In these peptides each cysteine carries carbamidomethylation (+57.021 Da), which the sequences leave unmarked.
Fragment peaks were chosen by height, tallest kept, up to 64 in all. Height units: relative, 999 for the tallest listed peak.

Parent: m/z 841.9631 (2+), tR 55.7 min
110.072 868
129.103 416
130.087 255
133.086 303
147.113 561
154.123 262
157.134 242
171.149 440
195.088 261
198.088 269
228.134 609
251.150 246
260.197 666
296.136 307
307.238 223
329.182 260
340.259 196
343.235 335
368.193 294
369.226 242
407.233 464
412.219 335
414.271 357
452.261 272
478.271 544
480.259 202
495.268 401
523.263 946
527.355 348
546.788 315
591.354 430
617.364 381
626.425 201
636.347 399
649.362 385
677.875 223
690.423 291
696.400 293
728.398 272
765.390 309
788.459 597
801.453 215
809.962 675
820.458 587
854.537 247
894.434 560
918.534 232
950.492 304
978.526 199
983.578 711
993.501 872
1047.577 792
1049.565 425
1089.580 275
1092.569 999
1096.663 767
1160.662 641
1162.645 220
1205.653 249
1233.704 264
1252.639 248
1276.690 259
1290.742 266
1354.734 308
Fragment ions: 147.113 y1, 260.197 y2, 407.233 y3, 478.271 y4, 591.354 y5, 690.423 y6, 918.534 y8, 1047.577 y9, 1160.662 y10, 649.362 y11^2+, 1354.734 y12, 677.875 y12^2+, 728.398 y13^2+, 228.134 b2, 329.182 b3, 523.263 b5, 636.347 b6, 765.390 b7, 894.434 b8, 993.501 b9, 1092.569 b10, 546.788 b10^2+, 1205.653 b11, 1276.690 b12, 129.103 y1-H2O, 130.087 y1-NH3, 343.235 y3-CH4SO, 414.271 y4-CH4SO, 527.355 y5-CH4SO, 626.425 y6-CH4SO, 854.537 y8-CH4SO, 983.578 y9-CH4SO, 1096.663 y10-CH4SO, 617.364 y11-CH4SO^2+, 1290.742 y12-CH4SO, 696.400 y13-CH4SO^2+, 368.193 b4-H2O, 495.268 a5, 809.962 prec-CH4SO^2+, 195.088 internal GH, 251.150 internal HL, 296.136 internal TGH, 110.072 imm(H)
Putative IDs: {"(carb)-ALTGHLEEVVLAM(ox)LK": "80%"}
Measured neutral mass: 1681.912 Da

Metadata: In terms of species, the sample is from Mus musculus. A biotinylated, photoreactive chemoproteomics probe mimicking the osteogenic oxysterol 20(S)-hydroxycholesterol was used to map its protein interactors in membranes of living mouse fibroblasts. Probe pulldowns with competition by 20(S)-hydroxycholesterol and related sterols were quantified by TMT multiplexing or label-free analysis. Sample details: strain: NIH3T3; material: cell lysate; extract: biotinylated 20(S)-hydroxycholesterol probe pulldown. The protein sample was treated with trypsin for digestion. Tandem mass spectra were obtained by HCD.